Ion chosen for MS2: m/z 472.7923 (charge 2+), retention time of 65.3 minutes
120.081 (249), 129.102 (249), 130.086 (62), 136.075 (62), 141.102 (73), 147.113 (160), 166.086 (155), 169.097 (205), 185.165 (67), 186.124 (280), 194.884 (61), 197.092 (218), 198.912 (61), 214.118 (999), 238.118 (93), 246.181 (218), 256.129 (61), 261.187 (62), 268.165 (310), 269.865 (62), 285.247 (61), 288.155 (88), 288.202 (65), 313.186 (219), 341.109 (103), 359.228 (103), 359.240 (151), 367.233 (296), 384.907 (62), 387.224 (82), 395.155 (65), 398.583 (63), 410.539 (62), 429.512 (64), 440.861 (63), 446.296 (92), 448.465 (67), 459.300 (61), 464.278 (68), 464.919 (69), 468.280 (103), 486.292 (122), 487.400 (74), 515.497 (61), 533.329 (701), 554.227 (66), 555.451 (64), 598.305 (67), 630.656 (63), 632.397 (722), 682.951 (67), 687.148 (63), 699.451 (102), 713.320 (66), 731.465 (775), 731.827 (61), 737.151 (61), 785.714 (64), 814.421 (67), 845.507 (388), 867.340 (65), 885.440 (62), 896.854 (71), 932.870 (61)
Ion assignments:
129.102: y1-H2O
130.086: y1-NH3
147.113: y1
186.124: a2
197.092: b2-NH3
214.118: b2
246.181: y2
288.155: internal SSI
313.186: b3
387.224: internal VSSI
446.296: y4
464.278: prec-NH3²⁺
533.329: y5
632.397: y6
731.465: y7
845.507: y8
Proposed sequence: VNVVSSIVK
Probability correct: 99%
Chemical formula: C42H77N11O13
Matched intensity: 55%
Bonds covered: 7 of 8
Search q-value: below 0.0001
Protein: RRM domain-containing protein (CHLRE_03g169150v5, A0A2K3DWY6)
Protein's organism: Chlamydomonas reinhardtii
Measured neutral mass: 943.570 Da

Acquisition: Sample source (organism): Chlamydomonas reinhardtii. Experimental condition: material: soluble secretome of mating gametes; extract: SDS-PAGE gel slice, tryptic digest. Protease used: trypsin. Data were collected on Orbitrap Fusion.